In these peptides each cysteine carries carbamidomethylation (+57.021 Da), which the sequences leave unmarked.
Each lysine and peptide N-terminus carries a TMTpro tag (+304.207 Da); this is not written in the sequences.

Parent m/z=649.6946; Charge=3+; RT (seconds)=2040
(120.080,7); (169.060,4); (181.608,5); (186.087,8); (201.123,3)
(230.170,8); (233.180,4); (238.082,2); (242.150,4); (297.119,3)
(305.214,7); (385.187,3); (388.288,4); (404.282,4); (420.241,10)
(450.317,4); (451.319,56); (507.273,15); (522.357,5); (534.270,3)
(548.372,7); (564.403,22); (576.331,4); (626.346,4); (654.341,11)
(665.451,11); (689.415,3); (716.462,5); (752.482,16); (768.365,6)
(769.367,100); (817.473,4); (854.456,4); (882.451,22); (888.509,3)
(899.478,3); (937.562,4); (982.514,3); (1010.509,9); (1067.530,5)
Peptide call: DSFDLQGQSTLK (very strong)
Mods: only the fixed ones
Precursor mass error: +0.7 ppm
Explained intensity: 79%
Protein match: Synaptojanin-1 (SYNJ1, O43426)
Protein positions: 1463-1474
Taxon: Homo sapiens
Measured neutral mass: 1946.062 Da
Order not shown by the fragments: none
Annotation:
451.319  y1
564.403  y2
665.451  y3
752.482  y4
937.562  y6
420.241  b1
507.273  b2
654.341  b3
769.367  b4
882.451  b5
1010.509  b6
1067.530  b7
626.346  a3
854.456  a5
982.514  a6
186.087  int(QG)
242.150  int(LQ)
120.080  immonium F
305.214  intact tag

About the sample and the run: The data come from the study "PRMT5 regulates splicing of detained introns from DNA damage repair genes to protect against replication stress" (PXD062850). Sample origin: Homo sapiens. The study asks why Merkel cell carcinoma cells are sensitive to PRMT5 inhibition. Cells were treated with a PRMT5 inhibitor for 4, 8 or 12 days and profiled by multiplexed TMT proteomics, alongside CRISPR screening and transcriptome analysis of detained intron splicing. Recorded for this sample: material: Merkel cell carcinoma cells. The peptides result from digestion with trypsin. Note that the data were acquired on Orbitrap Eclipse with HCD fragmentation.